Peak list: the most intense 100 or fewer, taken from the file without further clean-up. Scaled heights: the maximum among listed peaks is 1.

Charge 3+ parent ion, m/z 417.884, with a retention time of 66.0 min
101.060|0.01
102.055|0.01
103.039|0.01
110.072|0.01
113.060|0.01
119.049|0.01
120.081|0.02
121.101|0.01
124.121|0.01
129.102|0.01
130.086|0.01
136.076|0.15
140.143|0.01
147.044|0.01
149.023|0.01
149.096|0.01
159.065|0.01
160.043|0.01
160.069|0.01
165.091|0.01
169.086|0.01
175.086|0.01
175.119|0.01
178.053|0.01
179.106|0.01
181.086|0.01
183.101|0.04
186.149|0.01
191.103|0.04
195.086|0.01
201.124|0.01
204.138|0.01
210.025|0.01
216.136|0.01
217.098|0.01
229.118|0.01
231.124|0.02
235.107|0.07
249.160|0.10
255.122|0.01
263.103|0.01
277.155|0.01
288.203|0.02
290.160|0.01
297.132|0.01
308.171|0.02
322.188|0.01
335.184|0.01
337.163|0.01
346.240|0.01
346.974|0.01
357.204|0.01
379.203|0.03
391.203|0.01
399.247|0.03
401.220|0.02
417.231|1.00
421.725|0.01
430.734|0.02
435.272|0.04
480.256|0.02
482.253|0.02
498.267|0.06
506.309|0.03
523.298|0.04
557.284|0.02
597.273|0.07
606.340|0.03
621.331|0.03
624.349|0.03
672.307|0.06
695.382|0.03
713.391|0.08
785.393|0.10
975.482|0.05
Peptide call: YIDFSKHGLTA - almost certain
Modified residues: none | Elemental formula: C58H86N14O17 | Calculated monoisotopic mass: 1250.6295 Da | Bond coverage: 5 of 10 | Protein: Phospholipid/glycerol acyltransferase domain-containing protein (CHLRE_05g248150v5, A0A2K3DS05) | Residues: 360-370 | Precursor neutral mass: 1250.630 Da | Order not shown by the fragments: Y1-I2, S5-K6, H7-L9, T10-A11
Annotation: 191.103 is y_2+, 498.267 is y_5+, 713.391 is y_7+, 357.204 is y_7++, 430.734 is y_8++, 975.482 is y_9+, 277.155 is b_2+, 480.256 is y_5-H2O+, 695.382 is y_7-H2O+, 421.725 is y_8-H2O++, 249.160 is a_2+, 308.171 is int. HGL, 110.072 is imm. H, 120.081 is imm. F, 136.076 is imm. Y

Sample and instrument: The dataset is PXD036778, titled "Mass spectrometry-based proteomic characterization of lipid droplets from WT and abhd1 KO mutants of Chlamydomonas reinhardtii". The biological source of the sample is Chlamydomonas reinhardtii. Recorded for this sample: material: isolated lipid droplets; treatment: nitrogen starvation; genotype: abhd1-1 knockout. Protease used: trypsin. The peptides were measured on Q Exactive HF.